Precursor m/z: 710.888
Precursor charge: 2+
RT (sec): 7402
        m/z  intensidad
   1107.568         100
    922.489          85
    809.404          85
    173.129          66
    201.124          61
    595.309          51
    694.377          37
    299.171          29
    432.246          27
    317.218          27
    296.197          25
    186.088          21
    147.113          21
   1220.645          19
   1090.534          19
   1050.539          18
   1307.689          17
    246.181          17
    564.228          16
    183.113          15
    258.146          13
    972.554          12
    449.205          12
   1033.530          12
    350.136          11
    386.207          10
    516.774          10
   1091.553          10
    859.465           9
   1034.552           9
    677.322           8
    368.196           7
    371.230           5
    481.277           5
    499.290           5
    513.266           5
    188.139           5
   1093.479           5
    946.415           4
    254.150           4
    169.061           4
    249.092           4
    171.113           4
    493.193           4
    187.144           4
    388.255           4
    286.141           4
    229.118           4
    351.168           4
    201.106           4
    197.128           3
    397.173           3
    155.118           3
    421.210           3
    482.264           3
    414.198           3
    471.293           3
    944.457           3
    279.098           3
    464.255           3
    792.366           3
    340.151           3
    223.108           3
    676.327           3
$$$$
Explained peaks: y1 at 147.113; y2 at 246.181; y3 at 317.218; y4 at 432.246; y5 at 595.309; y6 at 694.377; y7 at 809.404; y8 at 922.489; y9 at 1050.539; y10 at 1107.568; y11 at 1220.645; y12 at 1307.689; b2 at 201.124; b4 at 371.230; b5 at 499.290; y9-H2O 2+ at 516.774; y10-NH3 at 1090.534; b2-H2O at 183.113; b3-H2O at 296.197; b5-H2O at 481.277; b5-NH3 at 482.264; a2 at 173.129; a5 at 471.293; internal LG at 171.113; internal GQ at 186.088; internal LD at 229.118; internal SLG at 258.146; internal YD at 279.098; internal DAV at 286.141; internal LGQ at 299.171; internal YDA at 350.136; internal SLGQ at 386.207; internal GQLD at 414.198; internal VYDA at 449.205; internal DVYD at 493.193
Suggested sequence: LSLGQLDVYDAVK, probability 99%
PTMs: none
Formula: C64H105N15O21
Share of listed intensity explained: 84%
Bond coverage: 12 of 12
Neutral mass: 1419.761 Da

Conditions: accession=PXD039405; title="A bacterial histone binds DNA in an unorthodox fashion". Whole cell extracts or sucrose-gradient fractions digested with LysC/trypsin (iST PreOmics kit); nano-LC C18 with DMSO/formic acid gradients; data-dependent positive mode on Q Exactive (HCD) or LTQ Orbitrap Velos (CID); MaxQuant label-free quantification. Conditions of this sample: organism: Bdellovibrio bacteriovorus; material: cells; extract: whole cell extract; method: Q Exactive, HCD, 120 min gradient. Digestion was done with trypsin. Fragmentation by HCD.